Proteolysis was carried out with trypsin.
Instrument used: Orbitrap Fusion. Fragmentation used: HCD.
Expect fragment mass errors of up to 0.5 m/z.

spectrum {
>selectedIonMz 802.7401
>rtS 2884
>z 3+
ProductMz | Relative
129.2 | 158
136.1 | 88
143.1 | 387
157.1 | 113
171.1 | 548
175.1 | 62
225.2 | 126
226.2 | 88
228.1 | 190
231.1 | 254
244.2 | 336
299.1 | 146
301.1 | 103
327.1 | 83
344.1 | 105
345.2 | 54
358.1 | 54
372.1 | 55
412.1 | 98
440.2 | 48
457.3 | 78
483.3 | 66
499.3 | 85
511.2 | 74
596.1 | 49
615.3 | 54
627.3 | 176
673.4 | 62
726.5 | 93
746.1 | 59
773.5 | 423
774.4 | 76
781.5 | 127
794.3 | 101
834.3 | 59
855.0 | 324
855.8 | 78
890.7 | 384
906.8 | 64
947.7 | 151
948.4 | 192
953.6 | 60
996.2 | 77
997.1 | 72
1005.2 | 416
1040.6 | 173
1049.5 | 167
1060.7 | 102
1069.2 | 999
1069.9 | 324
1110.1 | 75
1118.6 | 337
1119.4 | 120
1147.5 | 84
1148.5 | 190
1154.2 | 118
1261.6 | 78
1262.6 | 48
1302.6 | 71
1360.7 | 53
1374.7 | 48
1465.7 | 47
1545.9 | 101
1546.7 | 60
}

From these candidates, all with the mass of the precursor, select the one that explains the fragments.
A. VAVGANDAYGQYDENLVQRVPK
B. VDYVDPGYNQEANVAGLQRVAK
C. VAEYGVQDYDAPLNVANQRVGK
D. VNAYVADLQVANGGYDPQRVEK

A, that is, VAVGANDAYGQYDENLVQRVPK. b and y ions matched in the spectrum: 18 for A, 5 for B, 3 for C and 3 for D.

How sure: high
Matched peaks:
129.2  y(1)-H2O
136.1  immonium Y
143.1  a(2)
171.1  b(2)
244.2  y(2)
299.1  a(4)
327.1  b(4)
499.3  y(4)
627.3  y(5) or b(7)
726.5  y(6)
746.1  y(20) 3+
773.5  y(13) 2+
855.0  y(14) 2+
890.7  y(15) 2+ or b(17) 2+
948.4  y(16) 2+
953.6  y(8)
996.2  y(17)-H2O 2+
1005.2  y(17) 2+
1040.6  y(18) 2+
1069.2  y(19) 2+
1118.6  y(20) 2+
1154.2  y(21) 2+
1360.7  y(11)
1545.9  y(13)
1546.7  y(13) iso1